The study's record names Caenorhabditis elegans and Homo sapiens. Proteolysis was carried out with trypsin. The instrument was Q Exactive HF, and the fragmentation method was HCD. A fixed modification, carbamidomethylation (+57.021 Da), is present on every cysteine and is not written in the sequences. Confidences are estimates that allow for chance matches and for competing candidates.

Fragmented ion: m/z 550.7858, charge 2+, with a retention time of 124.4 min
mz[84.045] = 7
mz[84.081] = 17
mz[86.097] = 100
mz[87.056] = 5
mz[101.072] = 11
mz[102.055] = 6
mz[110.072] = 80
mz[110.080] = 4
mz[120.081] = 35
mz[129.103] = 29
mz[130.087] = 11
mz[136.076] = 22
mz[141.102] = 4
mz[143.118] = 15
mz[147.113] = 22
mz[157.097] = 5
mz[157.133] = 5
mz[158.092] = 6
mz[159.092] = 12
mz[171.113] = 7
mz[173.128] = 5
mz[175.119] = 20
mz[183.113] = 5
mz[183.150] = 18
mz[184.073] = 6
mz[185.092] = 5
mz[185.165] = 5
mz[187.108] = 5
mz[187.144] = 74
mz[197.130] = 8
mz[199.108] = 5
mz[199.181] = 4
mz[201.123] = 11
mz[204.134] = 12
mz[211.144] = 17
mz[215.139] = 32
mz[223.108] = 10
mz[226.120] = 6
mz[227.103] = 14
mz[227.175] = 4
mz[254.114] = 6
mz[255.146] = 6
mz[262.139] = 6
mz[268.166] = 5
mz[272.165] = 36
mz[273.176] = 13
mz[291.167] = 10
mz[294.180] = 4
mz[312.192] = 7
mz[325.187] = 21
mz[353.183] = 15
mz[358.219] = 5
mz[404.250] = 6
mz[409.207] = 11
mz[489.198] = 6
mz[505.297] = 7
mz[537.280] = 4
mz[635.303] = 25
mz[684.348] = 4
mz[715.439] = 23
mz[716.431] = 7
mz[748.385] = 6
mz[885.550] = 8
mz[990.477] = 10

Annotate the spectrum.
147.11 [y(1)] | 262.14 [y(2)] | 409.21 [y(3)] | 635.30 [y(5)] | 748.39 [y(6)] | 254.11 [b(3)] | 353.18 [b(4)] | 129.10 [y(1)-H2O] | 130.09 [y(1)-NH3] | 84.05 [a(1)] | 226.12 [a(3)] | 325.19 [a(4)] | 489.20 [int. PEFD] | 84.08 [K-NH3 immonium] | 86.10 [L/I immonium] | 101.07 [Q immonium] | 102.06 [E immonium] | 120.08 [F immonium]

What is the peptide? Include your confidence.
[Gln->pyro-Glu]-QAAVIPEFDK (very high)

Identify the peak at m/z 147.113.
m/z 147.113 is y(1): the last residue (K), charge 1+.